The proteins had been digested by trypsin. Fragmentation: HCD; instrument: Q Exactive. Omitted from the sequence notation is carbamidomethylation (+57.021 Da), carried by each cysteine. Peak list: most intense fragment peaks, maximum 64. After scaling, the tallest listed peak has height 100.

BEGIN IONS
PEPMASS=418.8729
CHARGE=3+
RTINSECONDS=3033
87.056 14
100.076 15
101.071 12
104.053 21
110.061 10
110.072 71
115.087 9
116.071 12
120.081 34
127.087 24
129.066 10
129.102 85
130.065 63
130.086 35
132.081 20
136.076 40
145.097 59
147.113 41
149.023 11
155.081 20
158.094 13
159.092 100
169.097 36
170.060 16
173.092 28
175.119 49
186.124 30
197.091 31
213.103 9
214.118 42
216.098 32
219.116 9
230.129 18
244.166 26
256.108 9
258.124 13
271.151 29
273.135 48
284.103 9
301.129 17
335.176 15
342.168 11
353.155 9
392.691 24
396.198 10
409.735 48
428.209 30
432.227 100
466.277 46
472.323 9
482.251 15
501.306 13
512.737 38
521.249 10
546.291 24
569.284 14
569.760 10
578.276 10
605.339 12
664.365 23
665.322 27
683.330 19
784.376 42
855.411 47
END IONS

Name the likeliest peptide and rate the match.
VNWATNHPGMK (secure)

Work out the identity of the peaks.
87.056,N immonium
104.053,M immonium
110.072,H immonium
127.087,PG-CO internal
129.102,y1-H2O
130.086,y1-NH3
145.097,AT-CO internal
147.113,y1
155.081,PG internal
159.092,W immonium
173.092,AT internal
186.124,a2
197.091,b2-NH3
214.118,b2
216.098,TN internal
230.129,WA-CO internal
258.124,WA internal
273.135,NW-CO internal
301.129,NW internal
335.176,y3
342.168,y6 2+
353.155,TNH internal
392.691,y7 2+
428.209,y8 2+
432.227,y4
512.737,y9-NH3 2+
521.249,y9 2+
569.284,y5
569.760,y10-NH3 2+
578.276,y10 2+
683.330,y6
784.376,y7
855.411,y8

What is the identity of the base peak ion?
m/z 432.227 is labelled y4, which refers to the last 4 residues (PGMK), charge 1+.

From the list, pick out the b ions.
b2.

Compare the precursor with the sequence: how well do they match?
Theoretical m/z = 418.8731, thus error = -0.5 ppm.